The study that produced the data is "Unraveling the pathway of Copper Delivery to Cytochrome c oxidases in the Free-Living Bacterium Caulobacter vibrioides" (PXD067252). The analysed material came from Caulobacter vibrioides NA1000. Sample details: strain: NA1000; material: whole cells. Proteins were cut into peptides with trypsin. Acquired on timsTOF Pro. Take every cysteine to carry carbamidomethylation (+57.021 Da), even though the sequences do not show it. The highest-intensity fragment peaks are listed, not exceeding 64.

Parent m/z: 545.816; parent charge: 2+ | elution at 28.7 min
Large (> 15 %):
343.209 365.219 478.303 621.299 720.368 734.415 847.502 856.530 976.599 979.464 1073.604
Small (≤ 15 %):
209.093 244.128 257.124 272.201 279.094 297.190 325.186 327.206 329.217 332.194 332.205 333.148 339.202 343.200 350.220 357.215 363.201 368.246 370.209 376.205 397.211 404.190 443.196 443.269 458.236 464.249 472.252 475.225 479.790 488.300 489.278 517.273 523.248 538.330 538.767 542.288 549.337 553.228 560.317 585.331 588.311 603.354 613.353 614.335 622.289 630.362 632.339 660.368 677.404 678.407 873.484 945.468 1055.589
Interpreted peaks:
- b2, 244.128
- int(GQA), 257.124
- a3, 329.217
- int(AIF), 332.194
- y6²⁺, 339.202
- b3, 357.215
- y3, 365.219
- int(LGQA), 370.209
- b4-NH3, 397.211
- b9-NH3²⁺, 464.249
- y4, 478.303
- y9-NH3²⁺, 479.790
- y9²⁺, 488.300
- b5, 542.288
- y5, 549.337
- y6-NH3, 660.368
- y6, 677.404
- y7, 734.415
- y8, 847.502
- b8, 873.484
What it could be:
- DKLGQAIFAK | 99%
Calculated monoisotopic mass: 1089.6182 Da
Matched intensity: 44%
Bonds covered: 8 of 9
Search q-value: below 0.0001
Precursor neutral mass: 1089.617 Da
Order not fixed by the main ion series: A9-K10
Likely interfering peptide: LGAMVYDAPR [z=2] - y3 343.209, y4 458.236, y5 621.299, y6 720.368, y9 979.464